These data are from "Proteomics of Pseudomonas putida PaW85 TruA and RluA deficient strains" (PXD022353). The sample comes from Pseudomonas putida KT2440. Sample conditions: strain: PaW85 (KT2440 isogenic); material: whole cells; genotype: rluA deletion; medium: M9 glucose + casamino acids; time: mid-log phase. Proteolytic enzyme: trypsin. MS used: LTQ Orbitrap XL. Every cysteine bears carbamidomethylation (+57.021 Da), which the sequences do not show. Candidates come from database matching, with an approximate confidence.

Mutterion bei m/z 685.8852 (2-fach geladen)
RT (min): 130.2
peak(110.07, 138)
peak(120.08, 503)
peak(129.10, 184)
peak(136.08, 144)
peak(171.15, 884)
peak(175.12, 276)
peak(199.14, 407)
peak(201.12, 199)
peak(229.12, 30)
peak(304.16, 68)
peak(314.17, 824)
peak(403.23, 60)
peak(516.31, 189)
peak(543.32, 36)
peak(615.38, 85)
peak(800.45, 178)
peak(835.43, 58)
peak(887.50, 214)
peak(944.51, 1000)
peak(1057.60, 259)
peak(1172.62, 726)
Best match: VVDLGSNAVLVER
Certainty: 99%
Mods: none; Calculated mass: 1369.7565 Da; Mass error: -0.5 ppm; Matched intensity: 81%; Cleavages seen: 9 of 12; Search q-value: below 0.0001; Protein match: GGDEF domain protein (PP_0165, Q88RG5); Residues: 81-93; Organism: Pseudomonas putida; Neutral mass: 1369.756 Da; Stretches of unproven order: S6-A8
Marked peaks:
peak(110.07, 138) = unassigned
peak(120.08, 503) = unassigned
peak(129.10, 184) = unassigned
peak(136.08, 144) = unassigned
peak(171.15, 884) = a2+
peak(175.12, 276) = y1+
peak(199.14, 407) = b2+
peak(201.12, 199) = internal DL-CO
peak(229.12, 30) = internal DL
peak(304.16, 68) = y2+
peak(314.17, 824) = b3+
peak(403.23, 60) = y3+
peak(516.31, 189) = y4+
peak(543.32, 36) = unassigned
peak(615.38, 85) = y5+
peak(800.45, 178) = unassigned
peak(835.43, 58) = unassigned
peak(887.50, 214) = y8+
peak(944.51, 1000) = y9+
peak(1057.60, 259) = y10+
peak(1172.62, 726) = y11+